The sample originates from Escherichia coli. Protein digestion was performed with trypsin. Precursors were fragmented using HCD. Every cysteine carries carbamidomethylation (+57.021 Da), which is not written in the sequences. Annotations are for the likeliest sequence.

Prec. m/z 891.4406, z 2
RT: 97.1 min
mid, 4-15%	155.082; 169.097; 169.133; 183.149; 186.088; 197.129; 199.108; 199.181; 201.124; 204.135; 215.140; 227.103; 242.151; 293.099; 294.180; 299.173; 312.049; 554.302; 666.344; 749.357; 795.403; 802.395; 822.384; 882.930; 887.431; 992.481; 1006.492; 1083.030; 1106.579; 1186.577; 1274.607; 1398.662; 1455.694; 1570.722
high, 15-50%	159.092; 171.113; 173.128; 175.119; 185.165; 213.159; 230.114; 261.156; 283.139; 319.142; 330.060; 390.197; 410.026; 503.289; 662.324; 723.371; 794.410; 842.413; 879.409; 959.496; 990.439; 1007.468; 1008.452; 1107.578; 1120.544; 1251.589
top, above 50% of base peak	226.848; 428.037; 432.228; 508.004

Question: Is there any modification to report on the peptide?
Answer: None to report.

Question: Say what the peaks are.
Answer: 432.228 is y(4) | 879.409 is y(9) | 1007.468 is y(10) | 1120.544 is y(11) | 185.165 is a(2) | 990.439 is y(10)-NH3 | 1251.589 is y(12) | 319.142 is int. NGF | 662.324 is b(6) | 213.159 is b(2) | 299.173 is int. IQG | 822.384 is y(8) | 1455.694 is y(14) | 1398.662 is y(13) | 882.930 is precursor-NH3++

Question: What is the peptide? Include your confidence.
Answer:
1) VINGFMIQGGGFEPGMK, probability 99%